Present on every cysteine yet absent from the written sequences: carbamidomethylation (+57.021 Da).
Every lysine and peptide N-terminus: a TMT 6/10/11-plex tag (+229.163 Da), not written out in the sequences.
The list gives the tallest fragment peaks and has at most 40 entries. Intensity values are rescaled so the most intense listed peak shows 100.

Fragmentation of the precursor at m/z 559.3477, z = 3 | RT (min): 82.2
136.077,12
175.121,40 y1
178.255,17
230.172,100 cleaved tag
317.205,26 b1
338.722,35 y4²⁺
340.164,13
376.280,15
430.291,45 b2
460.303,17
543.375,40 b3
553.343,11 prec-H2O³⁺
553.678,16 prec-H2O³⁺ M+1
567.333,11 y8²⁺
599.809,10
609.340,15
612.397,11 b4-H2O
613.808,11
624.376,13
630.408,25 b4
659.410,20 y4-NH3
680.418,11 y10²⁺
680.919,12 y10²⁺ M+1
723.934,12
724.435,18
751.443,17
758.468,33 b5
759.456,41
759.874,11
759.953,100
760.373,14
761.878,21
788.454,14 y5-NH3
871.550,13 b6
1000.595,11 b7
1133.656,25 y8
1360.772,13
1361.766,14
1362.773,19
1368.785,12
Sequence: SLISQLESGKR
Match confidence: confident
Modifications: only the fixed ones | Molecular formula: C67[13C]8H132N18[15N]2O22 | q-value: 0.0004 | Stretches of unproven order: S8-K10

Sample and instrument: Organism of origin: Desulfitobacterium hafniense DCB-2. Conditions of this sample: strain: DCB-2; material: cells; extract: OFF-Gel peptide fraction; fraction: 12. Digestion was done with trypsin. MS2 spectra: HCD, acquired on Orbitrap Fusion Lumos.